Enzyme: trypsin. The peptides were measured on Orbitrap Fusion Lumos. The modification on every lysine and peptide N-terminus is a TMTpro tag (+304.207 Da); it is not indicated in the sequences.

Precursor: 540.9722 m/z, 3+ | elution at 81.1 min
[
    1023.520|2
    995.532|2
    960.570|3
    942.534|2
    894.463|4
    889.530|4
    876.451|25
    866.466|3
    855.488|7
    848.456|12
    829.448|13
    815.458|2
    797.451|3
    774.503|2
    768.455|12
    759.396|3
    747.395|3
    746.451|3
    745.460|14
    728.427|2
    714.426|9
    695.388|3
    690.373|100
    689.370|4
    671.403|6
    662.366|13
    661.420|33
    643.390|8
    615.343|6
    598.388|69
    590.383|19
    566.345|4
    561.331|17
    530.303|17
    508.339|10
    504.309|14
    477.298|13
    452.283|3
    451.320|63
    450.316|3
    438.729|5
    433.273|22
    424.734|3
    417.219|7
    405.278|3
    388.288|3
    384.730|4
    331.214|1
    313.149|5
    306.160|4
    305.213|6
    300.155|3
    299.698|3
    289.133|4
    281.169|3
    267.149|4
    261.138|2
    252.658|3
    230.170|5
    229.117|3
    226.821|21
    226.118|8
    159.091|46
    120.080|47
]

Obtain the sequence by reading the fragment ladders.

Neutral mass 1619.895 Da (precursor m/z 540.9722, 3+).

From a start of water plus a proton (19.018), the y ions read from the C-terminal end:
y1 451.320: +432.302 = K(+304.21)
y2 598.388: +147.068 = F
y3 745.460: +147.072 = F
End of the y ladder to MH+: 875.44 = a stretch that the mass alone does not identify

Reading the b ions from the N-terminus, with a proton (1.007) as the start:
b1 433.273: +432.266 = Q with the terminal +304.21
b2 504.309: +71.036 = A
b3 561.331: +57.022 = G
b4 690.373: +129.042 = E
b5 876.451: +186.078 = W
b6 1023.520: +147.069 = F
(MH+ - H2O) less the final b ion: 579.37 = tentatively F + K(+304.21), order unknown

The match is the peptide QAGEWFFK. Its calculated mass is 1619.896 Da.

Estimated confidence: 99%
Annotation: 120.080 -> F immonium, 159.091 -> W immonium, 299.698 -> y2²⁺, 305.213 -> cleaved tag, 405.278 -> a1, 433.273 -> b1, 451.320 -> y1, 504.309 -> b2, 561.331 -> b3, 598.388 -> y2, 690.373 -> b4, 728.427 -> y3-NH3, 745.460 -> y3, 848.456 -> a5, 876.451 -> b5, 995.532 -> a6, 1023.520 -> b6